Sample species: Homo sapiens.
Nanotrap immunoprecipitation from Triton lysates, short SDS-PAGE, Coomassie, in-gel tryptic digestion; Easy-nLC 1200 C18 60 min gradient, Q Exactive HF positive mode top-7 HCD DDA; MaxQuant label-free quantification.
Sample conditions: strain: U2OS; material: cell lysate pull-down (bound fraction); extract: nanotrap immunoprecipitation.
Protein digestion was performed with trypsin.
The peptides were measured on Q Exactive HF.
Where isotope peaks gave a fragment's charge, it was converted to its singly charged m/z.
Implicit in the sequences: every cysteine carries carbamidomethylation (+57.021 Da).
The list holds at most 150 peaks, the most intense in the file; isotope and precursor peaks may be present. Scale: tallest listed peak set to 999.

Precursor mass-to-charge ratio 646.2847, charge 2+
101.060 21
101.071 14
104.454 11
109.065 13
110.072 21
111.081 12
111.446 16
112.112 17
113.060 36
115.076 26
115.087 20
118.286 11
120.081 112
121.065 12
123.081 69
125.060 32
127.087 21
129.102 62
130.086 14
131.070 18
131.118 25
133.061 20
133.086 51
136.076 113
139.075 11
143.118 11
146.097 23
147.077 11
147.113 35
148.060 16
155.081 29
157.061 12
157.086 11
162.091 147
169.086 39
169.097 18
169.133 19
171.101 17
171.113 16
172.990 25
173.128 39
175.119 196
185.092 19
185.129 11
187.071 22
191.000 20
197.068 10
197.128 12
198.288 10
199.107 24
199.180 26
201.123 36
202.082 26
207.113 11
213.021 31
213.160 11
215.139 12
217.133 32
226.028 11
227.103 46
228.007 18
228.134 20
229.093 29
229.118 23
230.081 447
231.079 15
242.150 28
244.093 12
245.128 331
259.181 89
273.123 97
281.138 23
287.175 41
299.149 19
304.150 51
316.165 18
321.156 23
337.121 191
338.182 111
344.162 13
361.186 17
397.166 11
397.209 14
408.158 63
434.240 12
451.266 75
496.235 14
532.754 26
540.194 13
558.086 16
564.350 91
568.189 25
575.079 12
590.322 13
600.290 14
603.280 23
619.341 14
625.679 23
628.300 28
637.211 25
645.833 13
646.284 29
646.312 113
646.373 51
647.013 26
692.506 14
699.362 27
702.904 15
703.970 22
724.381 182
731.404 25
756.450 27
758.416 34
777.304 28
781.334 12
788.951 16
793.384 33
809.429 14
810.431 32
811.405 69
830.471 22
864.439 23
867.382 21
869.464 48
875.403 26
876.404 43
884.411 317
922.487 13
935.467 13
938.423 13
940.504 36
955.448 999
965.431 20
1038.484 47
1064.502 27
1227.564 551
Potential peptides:
1. (ac)-YMACCLLYR (prob. 85%)
2. something else (prob. 15%)
Modified residues: acetylation on the N-terminus
Mass error: -0.8 ppm
Share of listed intensity explained: 36%
Backbone bonds with an ion: 7 of 8
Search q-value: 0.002
Neutral mass: 1290.555 Da
Ion assignments:
| m/z | ion |
|---|---|
| 136.076 | imm(Y) |
| 175.119 | y1 |
| 321.156 | y2-NH3 |
| 337.121 | b2 |
| 338.182 | y2 |
| 408.158 | b3 |
| 434.240 | y3-NH3 |
| 451.266 | y3 |
| 540.194 | a4 |
| 564.350 | y4 |
| 568.189 | b4 |
| 646.284 | precursor^2 |
| 724.381 | y5 |
| 867.382 | y6-NH3 |
| 884.411 | y6 |
| 938.423 | y7-NH3 |
| 955.448 | y7 |